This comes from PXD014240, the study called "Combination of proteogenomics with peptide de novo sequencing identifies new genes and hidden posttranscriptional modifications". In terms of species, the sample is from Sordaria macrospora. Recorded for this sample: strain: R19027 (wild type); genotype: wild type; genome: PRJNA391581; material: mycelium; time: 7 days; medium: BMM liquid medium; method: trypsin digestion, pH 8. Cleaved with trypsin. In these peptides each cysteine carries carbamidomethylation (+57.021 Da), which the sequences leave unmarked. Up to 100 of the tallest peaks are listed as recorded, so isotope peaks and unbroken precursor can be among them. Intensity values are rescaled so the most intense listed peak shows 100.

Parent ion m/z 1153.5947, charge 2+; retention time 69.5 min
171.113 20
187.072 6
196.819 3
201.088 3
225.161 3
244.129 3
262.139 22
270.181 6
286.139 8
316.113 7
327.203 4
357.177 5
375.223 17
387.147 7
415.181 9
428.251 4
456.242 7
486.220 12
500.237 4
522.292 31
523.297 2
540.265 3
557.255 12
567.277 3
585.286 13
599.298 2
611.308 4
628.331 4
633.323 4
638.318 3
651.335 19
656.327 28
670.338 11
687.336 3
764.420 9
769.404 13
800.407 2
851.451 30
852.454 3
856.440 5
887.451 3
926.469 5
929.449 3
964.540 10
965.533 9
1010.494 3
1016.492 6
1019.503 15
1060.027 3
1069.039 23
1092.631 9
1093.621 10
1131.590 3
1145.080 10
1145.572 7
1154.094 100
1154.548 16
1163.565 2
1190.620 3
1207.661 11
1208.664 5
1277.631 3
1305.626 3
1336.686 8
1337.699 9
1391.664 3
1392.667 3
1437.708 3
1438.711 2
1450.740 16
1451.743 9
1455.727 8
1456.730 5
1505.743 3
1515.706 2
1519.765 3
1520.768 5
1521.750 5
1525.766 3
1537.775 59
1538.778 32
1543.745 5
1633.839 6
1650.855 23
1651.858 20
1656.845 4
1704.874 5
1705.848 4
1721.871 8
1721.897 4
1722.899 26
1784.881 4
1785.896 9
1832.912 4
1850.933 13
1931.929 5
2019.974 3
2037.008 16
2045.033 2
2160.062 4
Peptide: AVVGEEALSNEDKLSLEFLDK, 99%
Modifications: none
Share of listed intensity explained: 65%
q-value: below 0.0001
Protein: Vacuolar proton pump subunit B (SMACR_06242, A0A8S8ZRD6)
Location: 412-432
Observed mass: 2305.175 Da
Order not shown by the fragments: A1-V2
Assigned peaks:
1537.775	y13
1538.778	y13 isotope
522.292	y4
851.451	y7
656.327	b7
1650.855	y14
262.139	y2
171.113	b2
1651.858	y14 isotope
651.335	y5
375.223	y3
1450.740	y12
2037.008	y18
585.286	b6
1850.933	y16
769.404	b8
1207.661	y10
1145.080	precursor-NH3²⁺
964.540	y8
1337.699	y11 isotope
764.420	y6
1451.743	y12 isotope
1092.631	y9
415.181	internal VGEE
286.139	internal VGE
1455.727	b14
1336.686	y11
316.113	internal GEE
387.147	internal GEEA
456.242	b5
1145.572	precursor-NH3²⁺ isotope
187.072	internal GE
270.181	b3
1633.839	y14-NH3
1208.664	y10 isotope
1520.768	y13-NH3
1931.929	b18
856.440	b9
1704.874	y15-NH3
1456.730	b14 isotope
2160.062	b20
428.251	a5
1784.881	b17
633.323	y5-H2O
1721.897	y15
628.331	a7
1832.912	y16-H2O
327.203	b4
244.129	y2-H2O
1060.027	y19-NH3²⁺
1519.765	y13-H2O
567.277	b6-H2O
852.454	y7 isotope
1190.620	y10-NH3
201.088	internal EA
1010.494	y18-NH3²⁺
2019.974	y18-NH3
1437.708	b14-H2O
638.318	b7-H2O
523.297	y4 isotope
2045.033	b19
1438.711	b14-H2O isotope